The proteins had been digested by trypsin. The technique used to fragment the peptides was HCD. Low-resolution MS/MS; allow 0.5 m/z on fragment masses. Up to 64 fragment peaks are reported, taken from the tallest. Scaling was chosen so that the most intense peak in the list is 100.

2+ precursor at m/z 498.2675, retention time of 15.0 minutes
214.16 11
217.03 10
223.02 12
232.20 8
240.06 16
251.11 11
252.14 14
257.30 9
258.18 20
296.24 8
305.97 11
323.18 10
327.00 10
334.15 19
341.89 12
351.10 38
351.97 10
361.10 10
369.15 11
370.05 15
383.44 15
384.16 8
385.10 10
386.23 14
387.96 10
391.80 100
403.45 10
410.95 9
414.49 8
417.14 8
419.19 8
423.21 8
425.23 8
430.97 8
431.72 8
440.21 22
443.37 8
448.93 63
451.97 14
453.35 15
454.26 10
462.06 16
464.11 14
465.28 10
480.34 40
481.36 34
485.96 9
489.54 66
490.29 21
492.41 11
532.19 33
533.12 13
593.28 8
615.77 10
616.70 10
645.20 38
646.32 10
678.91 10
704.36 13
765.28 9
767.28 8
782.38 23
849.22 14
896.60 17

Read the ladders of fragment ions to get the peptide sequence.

The 2+ precursor at m/z 498.2675 corresponds to a neutral mass of 994.520 Da.

y series read C-terminus first; origin at water plus a proton (19.018):
y? 532.19: +513.17 = a gap that this step does not resolve
y? 645.20: +113.01 = L/I
y? 782.38: +137.18 = H
From the final y ion to the whole peptide (MH+): 213.15 = possibly G + R, or N + V (order not shown)

Starting from a proton (1.007), the b series reads from the N-terminus:
b2 214.16: +213.15 = possibly G + R, or N + V (order not shown)
b3 351.10: +136.94 = H
b4 464.11: +113.01 = L/I
b5 593.28: +129.17 = E
b7 849.22: +255.94 = tentatively K/Q + K/Q
Spacing between the final b ion and MH+ minus water: 128.30 = K/Q

Partial sequence: [gap 213.15]HLE[gap 255.94](K/Q). Each L may be isoleucine.

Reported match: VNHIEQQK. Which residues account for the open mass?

Gap 213.15 -> VN (213.111)
Gap 255.94 -> QQ (256.117)
The peptide's calculated mass is 994.520 Da.

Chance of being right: 99%
Peak annotations: b2 at 214.16, a3 or y5++ at 323.18, b3-NH3 at 334.15, b3 at 351.10, b3 isotope at 351.97, y3-H2O at 385.10, y6++ at 391.80, y7++ at 448.93, b4 at 464.11, prec-H2O++ at 489.54, y4 at 532.19, y4 isotope at 533.12, b5 at 593.28, y5 at 645.20, y5 isotope at 646.32, y6 at 782.38, b7 at 849.22